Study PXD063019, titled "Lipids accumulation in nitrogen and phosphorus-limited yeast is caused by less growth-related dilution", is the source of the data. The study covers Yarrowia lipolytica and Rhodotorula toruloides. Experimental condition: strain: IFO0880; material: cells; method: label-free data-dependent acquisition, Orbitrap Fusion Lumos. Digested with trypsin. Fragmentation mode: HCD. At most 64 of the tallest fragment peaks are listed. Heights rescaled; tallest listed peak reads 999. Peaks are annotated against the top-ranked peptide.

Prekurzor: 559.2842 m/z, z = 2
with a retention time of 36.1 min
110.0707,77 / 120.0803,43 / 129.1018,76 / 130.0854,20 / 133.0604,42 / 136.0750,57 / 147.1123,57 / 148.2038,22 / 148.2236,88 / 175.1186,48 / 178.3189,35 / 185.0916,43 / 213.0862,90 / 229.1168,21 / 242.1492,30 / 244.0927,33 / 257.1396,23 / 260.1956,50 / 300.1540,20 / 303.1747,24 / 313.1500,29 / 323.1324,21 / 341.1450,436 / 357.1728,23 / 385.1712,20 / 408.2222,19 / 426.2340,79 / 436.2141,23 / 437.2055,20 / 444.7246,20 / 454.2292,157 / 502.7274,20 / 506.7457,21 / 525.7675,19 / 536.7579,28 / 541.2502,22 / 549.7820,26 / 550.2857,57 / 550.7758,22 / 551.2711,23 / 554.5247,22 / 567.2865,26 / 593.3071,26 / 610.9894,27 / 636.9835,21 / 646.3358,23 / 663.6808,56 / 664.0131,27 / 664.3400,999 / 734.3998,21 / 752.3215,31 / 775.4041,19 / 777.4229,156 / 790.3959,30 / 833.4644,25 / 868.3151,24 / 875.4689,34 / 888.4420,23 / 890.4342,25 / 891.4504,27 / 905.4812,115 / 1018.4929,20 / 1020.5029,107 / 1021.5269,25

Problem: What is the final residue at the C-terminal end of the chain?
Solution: It is alanine (A).

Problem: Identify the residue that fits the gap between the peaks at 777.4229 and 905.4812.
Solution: The gap amounts to 128.0583; the matching residue is glutamine (Q) at residue mass 128.0586.

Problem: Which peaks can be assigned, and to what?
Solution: 136.0750: Imm-Y | 185.0916: a2 | 213.0862: b2 | 242.1492: int. QL | 244.0927: int. DQ | 303.1747: y3 | 313.1500: a3 | 323.1324: b3-H2O | 341.1450: b3 | 357.1728: int. DQL | 426.2340: a4 | 436.2141: b4-H2O | 437.2055: b4-NH3 | 454.2292: b4 | 550.7758: p-NH3++ | 567.2865: y5 | 664.3400: y6 | 777.4229: y7 | 905.4812: y8 | 1020.5029: y9

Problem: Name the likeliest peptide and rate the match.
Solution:
1) PDQLPTYGRA - 99%

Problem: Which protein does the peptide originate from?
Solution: BY PROTMAP: gi|342320513|gb|EGU12453.1| Voltage-gated potassium channel beta-2 subunit [Rhodotorula glutinis ATCC 204091] (FGENESH: predicted gene_7.172, A0A0K3CL50, Rhodotorula toruloides), residues 438 to 447; number of other genes with the same peptide: 2.